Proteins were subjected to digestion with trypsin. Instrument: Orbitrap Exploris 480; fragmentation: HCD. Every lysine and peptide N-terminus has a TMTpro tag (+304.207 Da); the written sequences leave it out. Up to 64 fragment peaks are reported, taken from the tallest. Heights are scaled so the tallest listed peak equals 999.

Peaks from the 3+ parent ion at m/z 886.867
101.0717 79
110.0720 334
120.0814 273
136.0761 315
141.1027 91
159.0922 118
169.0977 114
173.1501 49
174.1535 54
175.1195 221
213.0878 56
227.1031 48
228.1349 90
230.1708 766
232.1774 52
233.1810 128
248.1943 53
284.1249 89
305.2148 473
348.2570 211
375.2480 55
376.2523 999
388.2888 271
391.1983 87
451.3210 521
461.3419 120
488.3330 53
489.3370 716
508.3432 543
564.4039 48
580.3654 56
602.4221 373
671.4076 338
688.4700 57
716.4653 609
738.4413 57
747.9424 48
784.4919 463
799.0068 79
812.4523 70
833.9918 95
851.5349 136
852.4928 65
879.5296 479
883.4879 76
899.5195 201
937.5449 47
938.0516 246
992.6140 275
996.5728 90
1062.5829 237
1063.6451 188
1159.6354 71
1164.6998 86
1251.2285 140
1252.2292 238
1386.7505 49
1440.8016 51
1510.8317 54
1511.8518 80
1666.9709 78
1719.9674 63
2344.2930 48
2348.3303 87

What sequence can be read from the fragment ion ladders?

In neutral form, the 3+ precursor at m/z 886.867 has a mass of 2657.579 Da.

From the C-terminus, the y series, with water plus one proton (19.018) as its origin:
y1 451.3210: +432.3032 = K(+304.21)
y2 508.3432: +57.0222 = G
y3 671.4076: +163.0644 = Y
y4 784.4919: +113.0843 = L/I
y5 899.5195: +115.0276 = D
y6 1062.5829: +163.0634 = Y
y(n) 1666.9709: +604.3880 = a stretch that the mass alone does not identify
The last y ion falls 991.62 short of MH+, which corresponds to a stretch that the mass alone does not identify

The b series goes from the N-terminus, and its starting value is a proton (1.007):
b1 376.2523: +375.2450 = A with the terminal +304.21
b2 489.3370: +113.0847 = L/I
b3 602.4221: +113.0851 = L/I
b4 716.4653: +114.0432 = N
b5 879.5296: +163.0643 = Y
b6 992.6140: +113.0844 = L/I
b7 1063.6451: +71.0311 = A
b8 1164.6998: +101.0547 = T

Across the two ladders, b 1164.6998 to the complement of y 1062.5829: 432.31 = K(+304.21)

Match: AILNYIATKYDLYGK, calculated mass 2657.561 Da. Caveat: nothing in these steps tells L from I.

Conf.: firm, 99%
Fragment annotation: immonium Y 136.08, int(LN) 228.13, cleaved tag 305.21, a1 348.26, b1 376.25, int(LNY) 391.20, y1 451.32, a2 461.34, b2 489.34, y2 508.34, b3 602.42, y3 671.41, a4 688.47, b4 716.47, y7++ 747.94, y4 784.49, b9++ 799.01, int(TKYD) 812.45, y9++ 833.99, a5 851.53, b5 879.53, y5 899.52, b11++ 938.05, b6 992.61, y6 1062.58, b7 1063.65, b8 1164.70, y9 1666.97